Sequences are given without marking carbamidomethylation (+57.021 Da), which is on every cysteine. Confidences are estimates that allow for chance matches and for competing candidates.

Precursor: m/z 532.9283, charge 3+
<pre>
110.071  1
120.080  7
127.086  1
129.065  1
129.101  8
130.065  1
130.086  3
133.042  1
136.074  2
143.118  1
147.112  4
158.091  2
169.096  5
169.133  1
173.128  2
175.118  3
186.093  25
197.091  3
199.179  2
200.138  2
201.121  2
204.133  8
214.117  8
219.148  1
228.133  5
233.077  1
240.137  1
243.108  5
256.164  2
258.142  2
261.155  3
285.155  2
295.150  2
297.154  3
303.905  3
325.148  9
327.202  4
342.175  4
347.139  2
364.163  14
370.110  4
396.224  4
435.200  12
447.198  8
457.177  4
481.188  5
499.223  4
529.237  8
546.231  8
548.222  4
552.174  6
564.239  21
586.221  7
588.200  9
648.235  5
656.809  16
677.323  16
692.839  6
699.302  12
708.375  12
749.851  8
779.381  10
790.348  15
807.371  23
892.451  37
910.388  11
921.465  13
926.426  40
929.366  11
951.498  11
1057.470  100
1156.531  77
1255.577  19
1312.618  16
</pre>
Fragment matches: 147.11 y1 +K, 204.13 y2 +G, 364.16 y3 +C, 435.20 y4 +A, 586.22 y5 +E(na), 699.30 y6 +I, 926.43 y8 +NL, 1057.47 y9 +M, 529.24 y9++, 1156.53 y10 +V, 1312.62 y12 +GV, 656.81 y12++, 214.12 b2 +VN, 285.16 b3 +A, 342.18 b4 +G, 129.10 y1-H2O, 130.09 y1-NH3, 347.14 y3-NH3, 197.09 b2-NH3, 325.15 b4-NH3, 129.07 internal AG, 200.14 internal NL-CO, 228.13 internal NL, 243.11 internal NAG, 256.16 internal GVV, 327.20 internal AGVV, 133.04 imm C(cam)
First choice: VNAGVVMNLIEACGK with a sodium ion in place of a proton (+21.982 Da); the site is not settled
Probability: 0.90
Competing matches: n/a
Protein match: Malate dehydrogenase (PPAR00522_LOCUS17819, A0A6U0Y689)

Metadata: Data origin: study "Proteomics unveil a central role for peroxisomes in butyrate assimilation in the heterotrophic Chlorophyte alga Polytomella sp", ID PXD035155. organism=Polytomella sp. SAG 198.80. Experimental condition: strain: SAG 198.80; material: cells; medium: HAP medium with acetate (1 gC/L); time: exponential growth phase. Protease used: trypsin. Spectra from Q Exactive HF.